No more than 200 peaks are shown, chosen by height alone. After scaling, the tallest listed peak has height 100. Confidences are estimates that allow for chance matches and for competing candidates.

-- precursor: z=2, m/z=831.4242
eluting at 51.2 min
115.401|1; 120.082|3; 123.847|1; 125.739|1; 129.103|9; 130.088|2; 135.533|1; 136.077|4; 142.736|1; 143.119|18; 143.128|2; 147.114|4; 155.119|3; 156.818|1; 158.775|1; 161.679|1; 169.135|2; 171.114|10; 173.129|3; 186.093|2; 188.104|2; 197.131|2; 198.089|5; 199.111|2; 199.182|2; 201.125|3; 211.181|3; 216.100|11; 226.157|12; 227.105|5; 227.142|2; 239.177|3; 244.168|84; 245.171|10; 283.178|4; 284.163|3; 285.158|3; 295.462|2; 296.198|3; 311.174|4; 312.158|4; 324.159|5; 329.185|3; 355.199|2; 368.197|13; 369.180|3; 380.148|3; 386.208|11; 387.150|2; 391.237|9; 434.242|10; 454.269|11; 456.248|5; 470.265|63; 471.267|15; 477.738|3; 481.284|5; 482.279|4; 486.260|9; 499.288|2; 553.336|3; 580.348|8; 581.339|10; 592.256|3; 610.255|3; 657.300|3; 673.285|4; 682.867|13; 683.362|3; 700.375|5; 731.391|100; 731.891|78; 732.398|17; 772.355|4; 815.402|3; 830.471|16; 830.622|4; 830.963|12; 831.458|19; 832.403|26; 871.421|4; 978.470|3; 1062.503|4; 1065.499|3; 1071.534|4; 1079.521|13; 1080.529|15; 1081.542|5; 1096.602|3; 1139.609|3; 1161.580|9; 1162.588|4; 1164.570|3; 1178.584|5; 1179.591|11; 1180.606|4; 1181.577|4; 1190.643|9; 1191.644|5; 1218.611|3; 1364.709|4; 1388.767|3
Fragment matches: 147.114: y1 +K | 244.168: y2 +P | 470.265: y4 +PE | 700.375: y6 +MV | 815.402: y7 +D | 978.470: y8 +Y | 1079.521: y9 +T | 1178.584: y10 +V | 129.103: y1-H2O | 130.088: y1-NH3 | 226.157: y2-H2O | 227.142: y2-NH3 | 355.199: y3-H2O | 1062.503: y9-NH3 | 311.174: internal NTL-H2O | 324.159: internal PEP | 329.185: internal NTL | 380.148: internal TYD | 136.077: imm(Y) | 245.171: y2 isotope | 471.267: y4 isotope | 1080.529: y9 isotope | 1081.542: y9 2nd isotope
Assignment: (ac)-INTLVTYDMVPEPK (90%)
PTMs: acetylation on the N-terminus
Formula: C75H120N16O24S
Calculated monoisotopic mass: 1660.8382 Da
Share of listed intensity explained: 32%
Protein's organism: Homo sapiens
Stretches of unproven order: I1-L4, M9-V10, P11-E12

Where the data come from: The biological source of the sample is Homo sapiens. The data were collected using HCD fragmentation.